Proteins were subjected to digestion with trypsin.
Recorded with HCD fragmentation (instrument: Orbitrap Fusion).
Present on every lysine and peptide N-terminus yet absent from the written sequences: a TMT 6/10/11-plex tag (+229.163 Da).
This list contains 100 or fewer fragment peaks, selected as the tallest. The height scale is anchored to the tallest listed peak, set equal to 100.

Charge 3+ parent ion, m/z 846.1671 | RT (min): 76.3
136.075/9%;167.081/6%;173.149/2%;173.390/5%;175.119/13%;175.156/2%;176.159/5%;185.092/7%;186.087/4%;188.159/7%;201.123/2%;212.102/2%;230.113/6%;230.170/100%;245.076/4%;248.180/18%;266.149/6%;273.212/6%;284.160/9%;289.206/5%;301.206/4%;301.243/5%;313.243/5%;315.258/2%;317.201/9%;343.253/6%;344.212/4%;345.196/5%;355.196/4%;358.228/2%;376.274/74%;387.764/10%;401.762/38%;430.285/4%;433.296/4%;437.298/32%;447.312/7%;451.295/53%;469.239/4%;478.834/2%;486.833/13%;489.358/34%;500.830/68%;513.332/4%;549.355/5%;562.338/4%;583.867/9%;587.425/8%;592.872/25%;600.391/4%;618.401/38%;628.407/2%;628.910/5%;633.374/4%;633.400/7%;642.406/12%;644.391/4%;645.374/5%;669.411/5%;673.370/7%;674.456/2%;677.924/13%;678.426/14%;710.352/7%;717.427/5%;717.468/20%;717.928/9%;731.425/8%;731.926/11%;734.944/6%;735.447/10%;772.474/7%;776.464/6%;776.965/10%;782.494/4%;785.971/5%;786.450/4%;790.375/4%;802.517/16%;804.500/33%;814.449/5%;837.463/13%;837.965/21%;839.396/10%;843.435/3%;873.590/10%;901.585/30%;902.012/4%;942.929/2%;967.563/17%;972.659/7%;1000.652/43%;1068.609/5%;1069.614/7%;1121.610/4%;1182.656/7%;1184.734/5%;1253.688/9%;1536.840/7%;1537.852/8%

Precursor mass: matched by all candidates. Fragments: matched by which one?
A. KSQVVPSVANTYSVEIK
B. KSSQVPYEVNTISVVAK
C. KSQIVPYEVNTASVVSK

Choose A, KSQVVPSVANTYSVEIK. Per candidate, the matched b and y ions number 24 for A, 4 for B and 5 for C.

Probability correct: 99%
Labelled peaks:
136.075: imm. Y
167.081: internal PS-H2O
185.092: internal PS
186.087: internal AN
230.170: tag ion
266.149: internal VPS-H2O
284.160: internal VPS
355.196: internal PSVA
376.274: y1
401.762: b3++
451.295: b4++
469.239: internal PSVAN
489.358: y2
500.830: b5++
549.355: b6++
583.867: b7-H2O++
587.425: b1
592.872: b7++
600.391: y3-H2O
618.401: y3
633.400: b8-H2O++
642.406: b8++
669.411: b9-NH3++
674.456: b2
677.924: b9++
678.426: b9++ isotope
717.468: y4
734.944: b10++
735.447: b10++ isotope
776.464: b11-H2O++
776.965: b11-H2O++ isotope
802.517: b3
804.500: y5
873.590: a4
901.585: b4
967.563: y6
972.659: a5
1000.652: b5
1068.609: y7
1182.656: y8
1184.734: b7
1253.688: y9
1536.840: y12
1537.852: y12 isotope